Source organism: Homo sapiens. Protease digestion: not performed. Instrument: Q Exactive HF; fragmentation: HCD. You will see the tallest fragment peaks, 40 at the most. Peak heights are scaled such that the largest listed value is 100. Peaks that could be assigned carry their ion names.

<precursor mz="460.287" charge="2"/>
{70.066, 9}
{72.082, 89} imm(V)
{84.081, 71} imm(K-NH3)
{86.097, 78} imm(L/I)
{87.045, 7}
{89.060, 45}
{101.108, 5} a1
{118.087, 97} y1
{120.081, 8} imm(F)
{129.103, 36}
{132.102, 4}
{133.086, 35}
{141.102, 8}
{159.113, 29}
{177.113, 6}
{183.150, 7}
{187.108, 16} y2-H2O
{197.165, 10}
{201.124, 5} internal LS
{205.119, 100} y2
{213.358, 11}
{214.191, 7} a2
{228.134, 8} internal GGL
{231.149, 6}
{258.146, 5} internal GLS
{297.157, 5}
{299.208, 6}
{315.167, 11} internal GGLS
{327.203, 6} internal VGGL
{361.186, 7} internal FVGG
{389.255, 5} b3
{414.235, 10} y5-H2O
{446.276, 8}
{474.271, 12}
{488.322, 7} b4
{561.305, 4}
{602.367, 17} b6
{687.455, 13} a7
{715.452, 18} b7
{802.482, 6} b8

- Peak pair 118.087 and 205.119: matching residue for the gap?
  The interval measures 87.032 and matches serine (S), residue mass 87.032.

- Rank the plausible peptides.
  KIFVGGLSV (99%)

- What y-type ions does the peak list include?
  y1 and y2.

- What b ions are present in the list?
  b3, b4, b6, b7 and b8.

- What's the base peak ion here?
  The signal at m/z 205.119 corresponds to y2, namely the last 2 residues (SV), charge 1+.

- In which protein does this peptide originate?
  RNA-binding protein Musashi homolog 1 (MSI1, O43347), residues 110 to 118.